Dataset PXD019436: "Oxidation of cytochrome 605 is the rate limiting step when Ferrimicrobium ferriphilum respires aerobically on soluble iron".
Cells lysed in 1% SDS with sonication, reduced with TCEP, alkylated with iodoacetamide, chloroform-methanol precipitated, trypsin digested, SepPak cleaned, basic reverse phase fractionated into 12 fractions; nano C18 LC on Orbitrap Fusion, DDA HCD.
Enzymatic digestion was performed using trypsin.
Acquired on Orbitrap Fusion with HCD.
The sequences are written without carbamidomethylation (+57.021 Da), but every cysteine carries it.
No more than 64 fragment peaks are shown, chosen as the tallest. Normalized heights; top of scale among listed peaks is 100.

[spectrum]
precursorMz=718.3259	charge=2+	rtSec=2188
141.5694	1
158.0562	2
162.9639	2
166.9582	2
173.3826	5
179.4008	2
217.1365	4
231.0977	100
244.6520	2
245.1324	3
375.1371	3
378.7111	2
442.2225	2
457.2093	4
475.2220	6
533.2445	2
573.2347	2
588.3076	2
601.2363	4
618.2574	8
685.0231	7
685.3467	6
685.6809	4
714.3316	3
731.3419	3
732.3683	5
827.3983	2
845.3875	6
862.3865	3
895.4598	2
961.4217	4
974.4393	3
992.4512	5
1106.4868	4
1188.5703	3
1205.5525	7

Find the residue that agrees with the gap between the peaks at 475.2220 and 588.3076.
The interval measures 113.0856 and matches leucine or isoleucine (L/I), residue mass 113.0841.

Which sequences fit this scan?
MLTEIGSMENVPD
Match confidence: 99%

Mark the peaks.
231.0977	y(2)
961.4217	y(9)
245.1324	b(2)
475.2220	b(4)
588.3076	b(5)
992.4512	b(9)
1106.4868	b(10)
1205.5525	b(11)
457.2093	b(4)-H2O
845.3875	b(8)-H2O
974.4393	b(9)-H2O
217.1365	a(2)

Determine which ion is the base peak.
The peak at m/z 231.0977 comes from y(2), that is, the last 2 residues (PD), charge 1+.

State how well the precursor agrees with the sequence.
Calculated m/z: 718.3258; error: +0.1 ppm.